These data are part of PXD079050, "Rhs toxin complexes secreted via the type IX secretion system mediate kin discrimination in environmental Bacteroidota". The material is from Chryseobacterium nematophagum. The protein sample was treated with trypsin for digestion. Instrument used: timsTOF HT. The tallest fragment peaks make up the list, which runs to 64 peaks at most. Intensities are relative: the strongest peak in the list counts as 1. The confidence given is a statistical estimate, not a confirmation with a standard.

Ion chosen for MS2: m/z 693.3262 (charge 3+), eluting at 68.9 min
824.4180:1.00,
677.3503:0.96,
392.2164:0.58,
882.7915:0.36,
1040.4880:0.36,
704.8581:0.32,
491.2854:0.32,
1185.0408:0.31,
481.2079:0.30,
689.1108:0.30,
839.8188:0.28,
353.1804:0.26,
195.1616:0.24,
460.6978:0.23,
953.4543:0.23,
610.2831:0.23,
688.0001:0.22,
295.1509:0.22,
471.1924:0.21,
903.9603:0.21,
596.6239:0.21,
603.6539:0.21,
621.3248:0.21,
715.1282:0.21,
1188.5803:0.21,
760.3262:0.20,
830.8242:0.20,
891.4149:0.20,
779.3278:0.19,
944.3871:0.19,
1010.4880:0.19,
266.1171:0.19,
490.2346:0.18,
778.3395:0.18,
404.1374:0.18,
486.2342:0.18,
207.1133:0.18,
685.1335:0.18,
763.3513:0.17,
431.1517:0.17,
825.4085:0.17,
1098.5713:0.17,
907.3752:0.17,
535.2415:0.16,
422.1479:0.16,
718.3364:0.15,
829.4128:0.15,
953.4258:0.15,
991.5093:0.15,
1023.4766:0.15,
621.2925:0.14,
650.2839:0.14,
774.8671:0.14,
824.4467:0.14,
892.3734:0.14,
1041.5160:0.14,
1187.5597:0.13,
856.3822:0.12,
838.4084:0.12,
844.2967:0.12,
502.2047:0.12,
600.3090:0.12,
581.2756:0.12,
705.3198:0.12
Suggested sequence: EYELQDLFSEFGEVSSAK (near certain, 99%)
Mods: none | Theoretical neutral mass: 2076.9528 Da | Precursor error: +1.9 ppm | Matched intensity: 31% | Taxon: Chryseobacterium nematophagum | Observed mass: 2076.957 Da
Peak annotations: 392.22 y4+ | 491.29 y5+ | 535.24 b4+ | 677.35 y7+ | 760.33 b6-H2O+ | 778.34 b6+ | 824.42 y8+ | 891.41 b7+ | 953.45 y9+ | 1023.48 y10-NH3+ | 1040.49 y10+ | 1187.56 y11+